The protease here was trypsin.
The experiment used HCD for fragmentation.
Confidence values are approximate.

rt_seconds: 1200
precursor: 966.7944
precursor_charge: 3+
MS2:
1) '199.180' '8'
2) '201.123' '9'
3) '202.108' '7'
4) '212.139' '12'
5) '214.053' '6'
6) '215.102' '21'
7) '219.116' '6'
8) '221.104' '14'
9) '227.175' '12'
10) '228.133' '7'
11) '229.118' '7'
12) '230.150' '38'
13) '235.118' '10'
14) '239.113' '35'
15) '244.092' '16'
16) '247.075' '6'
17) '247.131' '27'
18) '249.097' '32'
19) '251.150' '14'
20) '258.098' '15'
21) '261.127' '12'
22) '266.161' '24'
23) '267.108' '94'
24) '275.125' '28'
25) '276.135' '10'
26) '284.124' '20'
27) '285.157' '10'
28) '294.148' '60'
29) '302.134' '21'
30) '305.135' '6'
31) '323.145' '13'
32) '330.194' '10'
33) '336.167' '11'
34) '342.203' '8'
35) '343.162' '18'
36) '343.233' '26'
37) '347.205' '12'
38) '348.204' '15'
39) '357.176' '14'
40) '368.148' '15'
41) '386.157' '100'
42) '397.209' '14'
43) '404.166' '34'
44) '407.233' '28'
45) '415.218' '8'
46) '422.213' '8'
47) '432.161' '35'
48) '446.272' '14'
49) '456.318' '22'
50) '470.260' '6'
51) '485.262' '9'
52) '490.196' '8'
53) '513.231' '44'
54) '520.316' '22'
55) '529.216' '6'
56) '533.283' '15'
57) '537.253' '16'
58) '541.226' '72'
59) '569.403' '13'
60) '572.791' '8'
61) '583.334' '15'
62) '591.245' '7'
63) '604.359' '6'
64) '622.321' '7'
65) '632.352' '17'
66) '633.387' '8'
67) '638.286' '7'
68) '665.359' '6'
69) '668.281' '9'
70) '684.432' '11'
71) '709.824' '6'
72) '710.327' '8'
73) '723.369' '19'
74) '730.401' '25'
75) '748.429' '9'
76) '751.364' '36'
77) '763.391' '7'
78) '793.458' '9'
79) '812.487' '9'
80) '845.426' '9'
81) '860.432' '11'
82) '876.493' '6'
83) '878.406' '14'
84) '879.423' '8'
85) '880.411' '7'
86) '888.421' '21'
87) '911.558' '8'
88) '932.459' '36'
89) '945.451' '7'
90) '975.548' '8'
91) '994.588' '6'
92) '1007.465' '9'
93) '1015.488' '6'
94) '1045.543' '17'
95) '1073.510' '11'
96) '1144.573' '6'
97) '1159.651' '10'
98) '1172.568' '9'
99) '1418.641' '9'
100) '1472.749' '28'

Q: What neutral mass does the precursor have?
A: With 1.00728 as the proton mass, (m/z − 1.00728) × 3 = 2897.361 Da.

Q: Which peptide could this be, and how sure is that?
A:
* HEHHPLHGQVMDEQTM[Oxidation]VQDILLM[Oxidation]K - 99%

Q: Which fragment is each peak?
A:
* 230.150 = y(2)-CH4SO
* 239.113 = a(2)
* 249.097 = b(2)-H2O
* 267.108 = b(2)
* 285.157 = int(GQV)
* 294.148 = y(2)
* 323.145 = int(HGQ)
* 342.203 = int(DIL)
* 343.162 = int(VQD)
* 343.233 = y(3)-CH4SO
* 348.204 = int(HPL)
* 357.176 = int(QDI)
* 386.157 = b(3)-H2O
* 404.166 = b(3)
* 407.233 = y(3)
* 422.213 = int(HGQV)
* 456.318 = y(4)-CH4SO
* 470.260 = int(QDIL)
* 485.262 = int(HHPL)
* 490.196 = int(M[Oxidation]VQD)
* 513.231 = a(4)
* 520.316 = y(4)
* 533.283 = int(PLHGQ)
* 537.253 = b(9)^2
* 541.226 = b(4)
* 569.403 = y(5)-CH4SO
* 632.352 = int(PLHGQV)
* 638.286 = b(5)
* 684.432 = y(6)-CH4SO
* 709.824 = b(12)^2
* 710.327 = b(12)^2 isotope
* 723.369 = a(6)
* 748.429 = y(6)
* 751.364 = b(6)
* 812.487 = y(7)-CH4SO
* 860.432 = a(7)
* 876.493 = y(7)
* 888.421 = b(7)
* 911.558 = y(8)-CH4SO
* 945.451 = b(8)
* 975.548 = y(8)
* 1073.510 = b(9)
* 1144.573 = a(10)
* 1172.568 = b(10)
* 1418.641 = b(12)

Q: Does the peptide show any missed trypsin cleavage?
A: Count: 0.

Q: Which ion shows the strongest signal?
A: It is b(3)-H2O at m/z 386.157: the first 3 residues (HEH), charge 1+ after loss of water.

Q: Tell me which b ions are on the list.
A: b2, b3, b4, b5, b6, b7, b8, b9, b10 and b12.